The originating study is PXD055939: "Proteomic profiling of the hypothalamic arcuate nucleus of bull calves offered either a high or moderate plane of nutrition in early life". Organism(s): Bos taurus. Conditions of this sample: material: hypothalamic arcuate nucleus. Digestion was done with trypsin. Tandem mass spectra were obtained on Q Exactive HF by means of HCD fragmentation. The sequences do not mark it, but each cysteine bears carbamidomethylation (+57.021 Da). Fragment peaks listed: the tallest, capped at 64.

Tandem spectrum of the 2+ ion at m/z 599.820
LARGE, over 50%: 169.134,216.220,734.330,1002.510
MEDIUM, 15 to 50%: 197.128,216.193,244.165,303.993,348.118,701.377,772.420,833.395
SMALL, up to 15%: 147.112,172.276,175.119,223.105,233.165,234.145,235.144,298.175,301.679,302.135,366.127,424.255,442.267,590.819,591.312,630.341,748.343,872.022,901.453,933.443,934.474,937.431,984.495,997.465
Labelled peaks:
mz,ion
147.112,y_1 +K
244.165,y_2 +P
442.267,y_4 +PT
630.341,y_6 +ST
701.377,y_7 +A
772.420,y_8 +A
901.453,y_9 +E
1002.510,y_10 +T
197.128,b_2 +PV
298.175,b_3 +T
424.255,y_4-H2O
984.495,y_10-H2O
169.134,a_2
590.819,precursor-H2O^2
591.312,precursor-NH3^2
302.135,internal TEA
Proposed peptide: PVTEAASTPTPK
Confidence: very high
Modifications: none
Formula: C52H87N13O19
Calculated monoisotopic mass: 1197.6241 Da
Share of listed intensity explained: 51%
Bond coverage: 8 of 11
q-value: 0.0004
From protein: Intersectin-1 (ITSN1, A0A3Q1LQU1)
Position in protein: 815-826